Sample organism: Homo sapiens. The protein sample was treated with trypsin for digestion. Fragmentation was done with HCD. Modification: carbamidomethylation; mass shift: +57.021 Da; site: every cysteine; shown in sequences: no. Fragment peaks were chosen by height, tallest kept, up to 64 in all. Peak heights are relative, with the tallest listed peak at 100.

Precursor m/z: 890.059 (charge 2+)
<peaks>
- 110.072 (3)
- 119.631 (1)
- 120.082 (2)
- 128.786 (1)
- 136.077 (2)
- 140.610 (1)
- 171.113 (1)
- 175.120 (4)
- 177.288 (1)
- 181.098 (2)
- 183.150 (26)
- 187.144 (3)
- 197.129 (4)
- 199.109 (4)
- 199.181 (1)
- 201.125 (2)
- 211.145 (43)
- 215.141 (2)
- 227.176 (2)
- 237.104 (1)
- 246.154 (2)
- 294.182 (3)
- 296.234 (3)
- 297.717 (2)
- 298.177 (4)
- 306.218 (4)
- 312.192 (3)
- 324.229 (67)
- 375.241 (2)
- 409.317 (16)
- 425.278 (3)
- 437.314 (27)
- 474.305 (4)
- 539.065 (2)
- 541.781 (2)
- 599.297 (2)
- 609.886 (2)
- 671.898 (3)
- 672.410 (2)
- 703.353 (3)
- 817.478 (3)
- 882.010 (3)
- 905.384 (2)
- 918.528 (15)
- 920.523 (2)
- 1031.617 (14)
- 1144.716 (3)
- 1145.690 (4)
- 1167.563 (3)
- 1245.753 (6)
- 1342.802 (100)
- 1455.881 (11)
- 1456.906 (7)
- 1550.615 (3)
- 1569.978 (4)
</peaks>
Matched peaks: 175.120 (y1+ +R) | 375.241 (y3+ +SL) | 474.305 (y4+ +V) | 817.478 (y7+ +TLE) | 918.528 (y8+ +T) | 1031.617 (y9+ +L) | 1245.753 (y11+ +TL) | 1342.802 (y12+ +P) | 671.898 (y12++) | 1455.881 (y13+ +L) | 211.145 (b2+ +LP) | 324.229 (b3+ +I) | 437.314 (b4+ +L) | 306.218 (b3-H2O+) | 183.150 (a2+) | 296.234 (a3+) | 409.317 (a4+) | 171.113 (PT-CO internal) | 181.098 (PT-H2O internal) | 187.144 (TL-CO internal) | 197.129 (TL-H2O internal) | 199.109 (PT internal) | 199.181 (IL-CO internal) | 201.125 (SL internal) | 215.141 (TL internal) | 227.176 (IL internal) | 294.182 (LPT-H2O internal) | 312.192 (LPT internal) | 425.278 (ILPT internal)
Best candidate: LPILPTLLTTLEVSLR - 99%
Modifications: none | Chemical formula: C83H147N19O23 | Calculated mass: 1778.0917 Da | Explained intensity: 85% | Source protein: Nucleoporin NUP188 (NUP188, Q5SRE5) | Organism: Homo sapiens | Residues the ladder does not order: L1-P2, T6-L7, T10-E12, S14-L15